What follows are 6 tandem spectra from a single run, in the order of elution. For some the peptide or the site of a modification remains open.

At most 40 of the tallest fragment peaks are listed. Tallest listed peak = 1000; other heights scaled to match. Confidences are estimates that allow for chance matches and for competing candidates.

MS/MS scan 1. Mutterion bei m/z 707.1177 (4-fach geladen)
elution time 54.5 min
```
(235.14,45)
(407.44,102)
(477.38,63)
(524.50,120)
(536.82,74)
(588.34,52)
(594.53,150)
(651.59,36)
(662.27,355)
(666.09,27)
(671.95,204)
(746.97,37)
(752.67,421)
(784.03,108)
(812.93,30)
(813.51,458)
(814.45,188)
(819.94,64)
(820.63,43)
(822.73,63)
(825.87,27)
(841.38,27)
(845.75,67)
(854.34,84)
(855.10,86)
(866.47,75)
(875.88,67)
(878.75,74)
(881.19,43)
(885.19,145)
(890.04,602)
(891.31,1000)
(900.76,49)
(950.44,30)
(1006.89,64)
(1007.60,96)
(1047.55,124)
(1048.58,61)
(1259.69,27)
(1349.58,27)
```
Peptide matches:
1) [TMTpro]-GDYK[TMTpro]DNSDFGAPHPQVQSVR - high, 99%
Marked peaks: 890.04 = b11++ | 813.51 = y7 | 752.67 = b8++ | 662.27 = y12++ | 671.95 = b13+++ | 814.45 = y7 isotope | 594.53 = b5++ | 1047.55 = y9 | 524.50 = y9++ | 784.03 = y18+++ | 407.44 = y7++ | 854.34 = b10++ | 536.82 = b4++ | 819.94 = y15++ | 477.38 = b2 | 1048.58 = y9 isotope | 881.19 = b11-H2O++ | 746.97 = b15+++ | 651.59 = b6++ | 950.44 = y8 | 825.87 = b9++

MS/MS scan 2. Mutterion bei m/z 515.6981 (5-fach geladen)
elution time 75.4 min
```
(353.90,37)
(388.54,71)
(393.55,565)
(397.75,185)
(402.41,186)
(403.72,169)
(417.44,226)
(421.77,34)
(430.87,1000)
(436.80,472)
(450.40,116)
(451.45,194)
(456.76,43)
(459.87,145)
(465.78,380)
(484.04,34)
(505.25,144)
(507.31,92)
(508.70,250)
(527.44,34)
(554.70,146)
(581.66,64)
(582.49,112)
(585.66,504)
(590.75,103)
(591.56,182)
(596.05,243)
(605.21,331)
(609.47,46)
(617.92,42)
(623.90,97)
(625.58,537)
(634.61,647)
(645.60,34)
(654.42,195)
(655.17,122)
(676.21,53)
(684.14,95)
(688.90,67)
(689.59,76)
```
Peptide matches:
1) [TMTpro]-LK[TMTpro]GEATVSFDDPPSAK[TMTpro] - high, 99%
Marked peaks: 634.61 = y9++ | 605.21 = b6++ | 654.42 = b7++ | 451.45 = y1 | 402.41 = y5++ | 554.70 = b5++ | 459.87 = y6++ | 590.75 = y8++ | 684.14 = y10++ | 609.47 = y3 | 353.90 = y4++

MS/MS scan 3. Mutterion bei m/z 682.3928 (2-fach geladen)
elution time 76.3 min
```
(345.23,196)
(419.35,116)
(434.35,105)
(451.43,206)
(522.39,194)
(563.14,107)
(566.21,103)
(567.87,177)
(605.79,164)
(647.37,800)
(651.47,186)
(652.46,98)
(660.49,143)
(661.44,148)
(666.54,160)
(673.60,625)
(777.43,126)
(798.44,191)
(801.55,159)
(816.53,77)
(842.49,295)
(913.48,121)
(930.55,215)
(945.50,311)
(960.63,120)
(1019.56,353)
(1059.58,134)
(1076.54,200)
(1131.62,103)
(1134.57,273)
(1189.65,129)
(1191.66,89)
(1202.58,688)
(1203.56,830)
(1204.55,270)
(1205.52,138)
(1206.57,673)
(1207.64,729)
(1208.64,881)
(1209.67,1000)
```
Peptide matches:
1) [TMTpro]-EELTLEGIR - medium, 80%
Marked peaks: 673.60 = p-H2O++ | 1019.56 = b6 | 930.55 = y8 | 1076.54 = b7 | 345.23 = y3 | 801.55 = y7 | 1189.65 = b8 | 777.43 = b4 | 913.48 = y8-NH3 | 434.35 = b1

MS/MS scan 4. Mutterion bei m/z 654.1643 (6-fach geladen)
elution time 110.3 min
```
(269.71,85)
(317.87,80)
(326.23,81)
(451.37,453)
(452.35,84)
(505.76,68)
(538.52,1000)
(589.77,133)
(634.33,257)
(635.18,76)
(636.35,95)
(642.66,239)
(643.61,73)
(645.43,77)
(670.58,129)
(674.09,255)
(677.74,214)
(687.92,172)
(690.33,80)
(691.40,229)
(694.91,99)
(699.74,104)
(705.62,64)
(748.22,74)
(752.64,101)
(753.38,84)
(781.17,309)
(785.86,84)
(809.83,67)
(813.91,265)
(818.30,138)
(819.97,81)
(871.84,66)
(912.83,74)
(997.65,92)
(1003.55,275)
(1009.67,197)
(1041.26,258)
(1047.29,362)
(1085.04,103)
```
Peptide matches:
1) [TMTpro]-EAESC[Carbamidomethyl]DC[Carbamidomethyl]LQGFQLTHSLGGGTGSGMGTLLISK[TMTpro] - low, 60%
Marked peaks: 538.52 = y2 | 451.37 = y1 | 1041.26 = b15++ | 634.33 = b3 | 269.71 = y2++ | 452.35 = y1 isotope | 326.23 = y3++ | 635.18 = b3 isotope

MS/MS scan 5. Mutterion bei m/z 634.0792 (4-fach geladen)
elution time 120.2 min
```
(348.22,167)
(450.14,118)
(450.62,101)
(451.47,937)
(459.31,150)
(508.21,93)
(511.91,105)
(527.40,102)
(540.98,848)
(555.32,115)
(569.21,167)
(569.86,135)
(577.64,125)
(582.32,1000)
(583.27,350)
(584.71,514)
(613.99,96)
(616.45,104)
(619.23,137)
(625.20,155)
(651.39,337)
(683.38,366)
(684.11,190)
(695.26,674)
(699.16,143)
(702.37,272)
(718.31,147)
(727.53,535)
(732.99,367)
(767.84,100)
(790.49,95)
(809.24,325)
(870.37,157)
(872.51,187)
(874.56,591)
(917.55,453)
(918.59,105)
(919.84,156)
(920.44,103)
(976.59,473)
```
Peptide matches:
1) [TMTpro]-SYFSQYGEVVDC[Carbamidomethyl]VIMK[TMTpro] - high, 99%
Marked peaks: 582.32 = y2 | 451.47 = y1 | 695.26 = y3 | 727.53 = y10++ | 976.59 = b14++ | 917.55 = b5 | 732.99 = b10++ | 683.38 = b9++ | 583.27 = y2 isotope | 809.24 = y11++ | 702.37 = b3 | 348.22 = y3++ | 870.37 = b12++ | 919.84 = b13++ | 699.16 = y9++ | 555.32 = b2 | 918.59 = b5 isotope | 527.40 = a2 | 790.49 = b11++

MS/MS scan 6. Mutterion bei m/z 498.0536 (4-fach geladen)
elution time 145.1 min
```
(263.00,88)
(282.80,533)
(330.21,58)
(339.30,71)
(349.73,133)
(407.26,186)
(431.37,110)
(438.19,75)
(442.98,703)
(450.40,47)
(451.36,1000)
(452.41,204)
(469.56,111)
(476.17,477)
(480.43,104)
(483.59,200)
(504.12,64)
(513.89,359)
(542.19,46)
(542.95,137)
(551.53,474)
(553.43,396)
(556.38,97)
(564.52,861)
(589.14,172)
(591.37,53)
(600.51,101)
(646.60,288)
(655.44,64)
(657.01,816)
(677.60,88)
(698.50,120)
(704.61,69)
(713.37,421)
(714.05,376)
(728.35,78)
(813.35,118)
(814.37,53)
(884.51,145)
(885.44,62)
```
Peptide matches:
1) [TMTpro]-FVFDAVTDIIIK[TMTpro] - high, 99%
Marked peaks: 451.36 = y1 | 564.52 = y2 | 657.01 = b9++ | 442.98 = b5++ | 282.80 = y2++ | 551.53 = b2 | 713.37 = b10++ | 553.43 = y7++ | 646.60 = y9++ | 483.59 = b6-H2O++ | 407.26 = b4++ | 589.14 = y8++ | 884.51 = b5 | 542.95 = b7++ | 698.50 = b3 | 813.35 = b4 | 600.51 = b8++ | 677.60 = y3 | 339.30 = y3++ | 704.61 = b10-H2O++ | 504.12 = y6++ | 885.44 = b5 isotope | 591.37 = b8-H2O++ | 814.37 = b4 isotope

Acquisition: Biological source: Mus musculus. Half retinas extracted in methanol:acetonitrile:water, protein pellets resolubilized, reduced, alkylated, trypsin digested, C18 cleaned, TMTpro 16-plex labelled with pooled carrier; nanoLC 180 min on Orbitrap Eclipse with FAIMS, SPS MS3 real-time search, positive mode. Digestion was done with trypsin. Run on Orbitrap Eclipse, fragmented with CID. Fragment tolerance: 0.5 m/z.